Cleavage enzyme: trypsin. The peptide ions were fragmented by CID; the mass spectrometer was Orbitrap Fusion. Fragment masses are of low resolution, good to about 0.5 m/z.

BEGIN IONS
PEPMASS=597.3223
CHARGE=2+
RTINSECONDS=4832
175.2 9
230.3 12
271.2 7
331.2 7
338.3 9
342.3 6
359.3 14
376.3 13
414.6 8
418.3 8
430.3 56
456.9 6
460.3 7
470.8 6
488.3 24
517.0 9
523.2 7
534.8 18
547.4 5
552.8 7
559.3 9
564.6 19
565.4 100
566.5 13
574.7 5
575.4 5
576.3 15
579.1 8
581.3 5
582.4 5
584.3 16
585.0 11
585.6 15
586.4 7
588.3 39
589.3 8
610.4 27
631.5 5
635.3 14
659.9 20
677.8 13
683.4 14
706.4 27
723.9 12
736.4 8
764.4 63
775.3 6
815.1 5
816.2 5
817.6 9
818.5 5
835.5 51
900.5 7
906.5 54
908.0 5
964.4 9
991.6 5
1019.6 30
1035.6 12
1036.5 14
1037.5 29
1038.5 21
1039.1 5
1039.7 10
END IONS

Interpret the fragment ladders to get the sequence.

The precursor at m/z 597.3223 with charge 2+ has a neutral mass of 1192.630 Da.

y series, reading in from the C-terminus, initial value water plus a proton (19.018):
y1 175.2: +156.2 = R
y(n) 430.3: +255.1 = possibly R + V
y(n) 559.3: +129.0 = E
y(n) 706.4: +147.1 = F
y(n) 835.5: +129.1 = E
What is left from the last y ion to MH+: 358.1 = E with the terminal +229.16

In the b series, reading runs from the N-terminus and begins at a proton (1.007):
b2 488.3: +487.3 = perhaps E + E, after taking off the terminal +229.16
b3 635.3: +147.0 = F
b4 764.4: +129.1 = E
b6 906.5: +142.1 = perhaps A + A
b7 1019.6: +113.1 = L/I
From the last b ion up to MH+ less water: 156.0 = R

So far the sequence reads [TMT6plex]-EEFE[gap 142.1]LR, with masses in place of the unread parts. L = Leu or Ile.

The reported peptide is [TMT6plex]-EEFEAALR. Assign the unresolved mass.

142.1: AA, 142.074 by calculation
The peptide's calculated mass is 1192.629 Da.

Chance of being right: 99%
Assigned peaks: y1+ at 175.2, y4+ at 430.3, y5+ at 559.3, y6+ at 706.4, y7+ at 835.5, y7++ at 418.3, b2+ at 488.3, b3+ at 635.3, b4+ at 764.4, b6+ at 906.5, b7+ at 1019.6, y3-NH3+ at 342.3, a1+ at 331.2, a2+ at 460.3, a4+ at 736.4, a7+ at 991.6, y3+ or b1+ at 359.3, y7-H2O+ or b5-H2O+ at 817.6, precursor-H2O++ at 588.3